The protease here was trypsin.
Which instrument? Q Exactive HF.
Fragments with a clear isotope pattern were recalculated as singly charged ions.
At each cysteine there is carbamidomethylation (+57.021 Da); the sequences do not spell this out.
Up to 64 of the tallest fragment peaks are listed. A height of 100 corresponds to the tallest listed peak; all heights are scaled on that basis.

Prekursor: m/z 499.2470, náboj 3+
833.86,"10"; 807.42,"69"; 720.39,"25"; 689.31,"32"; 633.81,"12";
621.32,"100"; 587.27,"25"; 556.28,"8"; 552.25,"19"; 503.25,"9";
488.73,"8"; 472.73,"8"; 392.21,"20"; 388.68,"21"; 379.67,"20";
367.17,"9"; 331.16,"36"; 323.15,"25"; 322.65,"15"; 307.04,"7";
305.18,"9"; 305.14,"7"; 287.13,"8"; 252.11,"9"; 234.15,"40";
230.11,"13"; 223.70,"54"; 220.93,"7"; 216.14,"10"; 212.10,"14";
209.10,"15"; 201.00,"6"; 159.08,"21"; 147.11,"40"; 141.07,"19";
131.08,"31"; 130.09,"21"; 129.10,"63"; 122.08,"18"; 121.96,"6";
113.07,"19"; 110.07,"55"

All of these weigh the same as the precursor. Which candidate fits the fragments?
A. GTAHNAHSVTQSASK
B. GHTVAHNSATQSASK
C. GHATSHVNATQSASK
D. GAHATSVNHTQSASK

Result: A, GTAHNAHSVTQSASK.

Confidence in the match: secure
Annotation:
immonium H 110.07
y1-H2O 129.10
y1-NH3 130.09
a2 131.08
b2-H2O 141.07
y1 147.11
b2 159.08
internal AH 209.10
b3-H2O 212.10
y2-H2O 216.14
b3 230.11
y2 234.15
internal HN 252.11
y3 305.18
internal AHN 323.15
b4 367.17
b8-H2O(2+) 379.67
b8(2+) 388.68
y4 392.21
b10(2+) 488.73
y5-NH3 503.25
b6 552.25
y11-H2O(2+) 556.28
b12-H2O(2+) 587.27
y6 621.32
y12(2+) 633.81
b7 689.31
y7 720.39
y8 807.42